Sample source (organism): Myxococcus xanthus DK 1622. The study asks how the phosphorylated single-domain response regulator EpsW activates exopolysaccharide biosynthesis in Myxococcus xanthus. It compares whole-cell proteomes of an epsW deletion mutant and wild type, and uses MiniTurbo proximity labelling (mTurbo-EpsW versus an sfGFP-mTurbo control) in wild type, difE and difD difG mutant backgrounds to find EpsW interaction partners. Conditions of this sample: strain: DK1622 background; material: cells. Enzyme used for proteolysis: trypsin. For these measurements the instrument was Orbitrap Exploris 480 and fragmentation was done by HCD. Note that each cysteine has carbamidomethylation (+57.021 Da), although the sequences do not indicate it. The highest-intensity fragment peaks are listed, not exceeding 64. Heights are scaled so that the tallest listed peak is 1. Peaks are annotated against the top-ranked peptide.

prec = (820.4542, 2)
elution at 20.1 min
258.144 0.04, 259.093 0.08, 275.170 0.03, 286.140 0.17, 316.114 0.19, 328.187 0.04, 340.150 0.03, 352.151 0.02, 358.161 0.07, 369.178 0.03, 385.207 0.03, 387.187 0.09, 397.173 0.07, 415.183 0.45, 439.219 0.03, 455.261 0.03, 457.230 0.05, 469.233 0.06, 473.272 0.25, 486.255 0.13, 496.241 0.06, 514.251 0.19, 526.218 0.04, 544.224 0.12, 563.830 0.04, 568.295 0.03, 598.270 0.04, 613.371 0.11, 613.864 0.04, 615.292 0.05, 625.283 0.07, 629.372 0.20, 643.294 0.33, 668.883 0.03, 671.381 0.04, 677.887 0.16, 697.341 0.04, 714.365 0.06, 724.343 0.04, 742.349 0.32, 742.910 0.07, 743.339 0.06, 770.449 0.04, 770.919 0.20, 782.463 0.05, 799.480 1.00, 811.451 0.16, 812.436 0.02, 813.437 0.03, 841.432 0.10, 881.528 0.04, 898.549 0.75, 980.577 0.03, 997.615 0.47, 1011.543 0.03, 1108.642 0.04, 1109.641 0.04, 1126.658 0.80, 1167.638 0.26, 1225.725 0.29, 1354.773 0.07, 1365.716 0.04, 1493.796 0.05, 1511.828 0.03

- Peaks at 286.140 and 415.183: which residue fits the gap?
  It works out to 129.043, which fits glutamate (E) (residue mass 129.043).

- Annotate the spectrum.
  y2 275.170
y4 473.272
y5 629.372
y7 799.480
y8 898.549
y9 997.615
y10 1126.658
y10++ 563.830
y11 1225.725
y11++ 613.371
y12 1354.773
y12++ 677.887
y14++ 770.919
b3 286.140
b4 415.183
b5 514.251
b6 643.294
b8 841.432
b10 1011.543
b11 1167.638
b14 1493.796
y4-H2O 455.261
y8-NH3 881.528
y10-H2O 1108.642
y10-NH3 1109.641
y12-H2O++ 668.883
b4-H2O 397.173
b5-H2O 496.241
b6-H2O 625.283
a3 258.144
a4 387.187
a5 486.255
a8 813.437
prec-H2O++ 811.451
internal-EE 259.093
internal-GEE 316.114
internal-VEV 328.187
internal-EEV-H2O 340.150
internal-EEV 358.161
internal-EVVG 385.207
internal-EVEV 457.230

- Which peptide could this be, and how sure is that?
  1. VGEEVEVVGLRPTQK (near certain, 99%)